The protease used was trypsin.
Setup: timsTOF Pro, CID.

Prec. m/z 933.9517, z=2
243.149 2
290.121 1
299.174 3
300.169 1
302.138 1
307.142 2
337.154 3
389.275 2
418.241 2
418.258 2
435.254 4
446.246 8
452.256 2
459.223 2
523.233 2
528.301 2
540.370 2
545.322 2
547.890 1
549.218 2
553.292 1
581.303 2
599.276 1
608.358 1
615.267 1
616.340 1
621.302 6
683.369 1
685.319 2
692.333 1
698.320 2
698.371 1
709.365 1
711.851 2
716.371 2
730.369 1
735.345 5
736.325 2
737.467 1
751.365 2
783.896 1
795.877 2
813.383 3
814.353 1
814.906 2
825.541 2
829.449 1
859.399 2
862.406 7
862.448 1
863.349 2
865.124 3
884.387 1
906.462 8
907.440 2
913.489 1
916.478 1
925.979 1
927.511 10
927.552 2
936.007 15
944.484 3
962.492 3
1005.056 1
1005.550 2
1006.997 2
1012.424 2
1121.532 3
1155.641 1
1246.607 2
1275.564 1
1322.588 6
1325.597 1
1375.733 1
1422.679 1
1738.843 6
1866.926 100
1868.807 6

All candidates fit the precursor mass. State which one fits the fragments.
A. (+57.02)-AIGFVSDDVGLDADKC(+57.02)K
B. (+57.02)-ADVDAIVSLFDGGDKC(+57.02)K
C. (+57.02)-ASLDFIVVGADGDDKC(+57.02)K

A, that is, (+57.02)-AIGFVSDDVGLDADKC(+57.02)K. Compare the matched b and y ions: 10 for A, 2 for B and 2 for C.

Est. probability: 90%
Annotation: 290.12 (y2-NH3) | 299.17 (b3) | 307.14 (y2) | 446.25 (b4) | 545.32 (b5) | 621.30 (y5) | 736.33 (y6) | 813.38 (y15 2+) | 862.41 (b8) | 1246.61 (b12) | 1322.59 (y12) | 1738.84 (y16)